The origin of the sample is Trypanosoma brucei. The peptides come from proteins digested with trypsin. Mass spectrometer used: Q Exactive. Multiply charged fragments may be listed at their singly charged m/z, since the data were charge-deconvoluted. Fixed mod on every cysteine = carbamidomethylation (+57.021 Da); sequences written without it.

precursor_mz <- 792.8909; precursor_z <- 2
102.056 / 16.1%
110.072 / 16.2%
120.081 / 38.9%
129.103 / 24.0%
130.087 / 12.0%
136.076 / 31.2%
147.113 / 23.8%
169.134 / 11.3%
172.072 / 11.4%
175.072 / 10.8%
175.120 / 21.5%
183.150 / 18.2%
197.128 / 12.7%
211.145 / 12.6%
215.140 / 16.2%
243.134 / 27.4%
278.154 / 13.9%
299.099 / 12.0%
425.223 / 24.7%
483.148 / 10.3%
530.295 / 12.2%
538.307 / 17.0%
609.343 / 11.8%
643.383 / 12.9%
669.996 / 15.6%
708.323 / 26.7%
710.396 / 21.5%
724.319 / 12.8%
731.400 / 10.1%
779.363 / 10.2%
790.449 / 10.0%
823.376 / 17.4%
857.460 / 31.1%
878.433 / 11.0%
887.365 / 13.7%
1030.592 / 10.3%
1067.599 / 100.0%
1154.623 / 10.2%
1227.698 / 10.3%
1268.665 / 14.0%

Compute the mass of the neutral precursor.
Result 1583.767 Da; calc: (m/z − 1.00728) × 2.

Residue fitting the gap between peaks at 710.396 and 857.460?
Gap 147.064: phenylalanine (F), residue mass 147.068.

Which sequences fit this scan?
DSNGGSPLFTALFMK, 0.99

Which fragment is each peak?
immonium F 120.08, y1-H2O 129.10, y1-NH3 130.09, y1 147.11, internal NG 172.07, a2 175.07, internal PL-CO 183.15, internal PL 211.15, y2 278.15, b3-H2O 299.10, y3 425.22, internal PLFTA 530.30, y4 538.31, y5 609.34, internal PLFTAL 643.38, y6 710.40, y7 857.46, y9 1067.60, y10 1154.62, y12 1268.67

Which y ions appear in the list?
y1, y2, y3, y4, y5, y6, y7, y9, y10 and y12.

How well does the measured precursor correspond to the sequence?
The calculated m/z comes out at 792.8900, for an error of +1.2 ppm.

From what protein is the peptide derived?
Ankyrin repeat protein (Tb11.02.2520, Q385S7), residues 174 to 188.